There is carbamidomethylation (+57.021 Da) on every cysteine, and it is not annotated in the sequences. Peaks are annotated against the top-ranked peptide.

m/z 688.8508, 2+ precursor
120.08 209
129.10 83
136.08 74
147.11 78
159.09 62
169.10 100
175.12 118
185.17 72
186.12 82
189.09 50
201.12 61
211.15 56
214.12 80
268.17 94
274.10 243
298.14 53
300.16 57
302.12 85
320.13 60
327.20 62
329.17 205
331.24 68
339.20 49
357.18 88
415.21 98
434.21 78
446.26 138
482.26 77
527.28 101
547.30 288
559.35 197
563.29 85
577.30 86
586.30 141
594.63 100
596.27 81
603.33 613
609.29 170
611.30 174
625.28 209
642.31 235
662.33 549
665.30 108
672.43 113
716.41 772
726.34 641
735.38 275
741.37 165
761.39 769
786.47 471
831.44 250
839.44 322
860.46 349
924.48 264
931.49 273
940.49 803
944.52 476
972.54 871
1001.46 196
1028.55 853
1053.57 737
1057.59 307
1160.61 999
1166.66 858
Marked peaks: y10+ = 1160.61, y8+ = 972.54, y7+ = 786.47, b3+ = 274.10, y5+ = 559.35, y4+ = 446.26, y6+ = 672.43, y1-H2O+ = 129.10, y1+ = 147.11, y3+ = 331.24, imm(W) = 159.09, a2+ = 189.09
Possible identities:
* SEGMWNLIDALK: 99%
Mods: none
Monoisotopic mass: 1375.6806 Da
Share of listed intensity explained: 20%
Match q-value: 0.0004
Taxon: Toxoplasma gondii
Observed mass: 1375.687 Da
Residues the ladder does not order: S1-E2, A10-L11

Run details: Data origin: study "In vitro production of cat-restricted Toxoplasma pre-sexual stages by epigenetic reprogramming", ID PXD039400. Species listed for the study: Homo sapiens and Toxoplasma gondii RH. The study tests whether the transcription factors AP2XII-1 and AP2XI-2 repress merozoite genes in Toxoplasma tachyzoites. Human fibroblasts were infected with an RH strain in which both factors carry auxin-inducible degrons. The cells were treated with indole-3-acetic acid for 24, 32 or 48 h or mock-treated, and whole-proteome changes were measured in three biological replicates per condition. Sample details: strain: RH AP2XII-1 mAID / AP2XI-2 mAID; material: infected human foreskin fibroblast cells; genotype: AP2XII-1 and AP2XI-2 conditional double knockdown (auxin-inducible degron); treatment: indole-3-acetic acid (AP2 depletion); time: 48 h; medium: DMEM with 10% fetal bovine serum. The proteins had been digested by trypsin. Spectra were acquired on Q Exactive HF.